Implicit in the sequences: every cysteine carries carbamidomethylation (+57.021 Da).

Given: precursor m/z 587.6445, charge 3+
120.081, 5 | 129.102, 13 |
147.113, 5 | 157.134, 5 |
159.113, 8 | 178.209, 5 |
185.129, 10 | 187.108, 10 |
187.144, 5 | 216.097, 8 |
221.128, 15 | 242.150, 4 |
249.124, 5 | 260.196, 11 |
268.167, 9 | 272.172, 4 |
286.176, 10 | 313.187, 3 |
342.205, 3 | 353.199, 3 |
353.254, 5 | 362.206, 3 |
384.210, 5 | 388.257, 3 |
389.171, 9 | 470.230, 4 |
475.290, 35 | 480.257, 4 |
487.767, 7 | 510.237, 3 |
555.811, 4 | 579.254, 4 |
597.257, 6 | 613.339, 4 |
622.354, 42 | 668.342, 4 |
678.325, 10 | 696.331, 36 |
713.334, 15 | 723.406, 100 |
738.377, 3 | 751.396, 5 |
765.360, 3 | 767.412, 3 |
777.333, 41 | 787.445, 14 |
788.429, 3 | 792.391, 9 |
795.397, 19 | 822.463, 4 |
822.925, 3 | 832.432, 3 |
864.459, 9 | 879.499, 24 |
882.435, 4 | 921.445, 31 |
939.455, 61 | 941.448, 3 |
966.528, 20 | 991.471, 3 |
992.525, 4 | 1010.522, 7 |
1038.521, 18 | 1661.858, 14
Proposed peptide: VSVGHSEVSGVTFSQLK
Conf.: 0.99
Not ruled out: none close
Mods: none; Theoretical neutral mass: 1759.9105 Da; Matched intensity: 74%; Cleavages seen: 14 of 16; Protein's organism: Trichoplusia ni; Observed mass: 1759.912 Da; Residues the ladder does not order: G4-H5, S6-E7
Matched peaks:
120.08 immonium F
129.10 y1-H2O+
147.11 y1+
159.11 a2+
187.11 b2+
216.10 internal SQ
221.13 internal TF-CO
242.15 internal QL
249.12 internal TF
260.20 y2+
268.17 b3-H2O+
286.18 b3+
353.20 y6-H2O++
362.21 y6++
388.26 y3+
470.23 b10++
475.29 y4+
480.26 b5+
622.35 y5+
668.34 a7+
678.33 b7-H2O+
696.33 b7+
723.41 y6+
738.38 y14++
795.40 b8+
822.46 y7+
822.93 y16-NH3++
879.50 y8+
882.44 b9+
921.45 b10-H2O+
939.46 b10+
966.53 y9+
1010.52 a11+
1038.52 b11+
1661.86 y16+

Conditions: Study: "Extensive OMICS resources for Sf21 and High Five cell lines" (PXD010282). The study's record names Spodoptera frugiperda and Trichoplusia ni. Experimental condition: strain: High Five; material: cells; extract: tryptic peptides, high pH reversed-phase prefractionated; method: MaxQuant Andromeda peak list, HCD FTMS. Digestion: trypsin. The peak lists were processed by MaxQuant, which moves fragments of known charge to their 1+ m/z.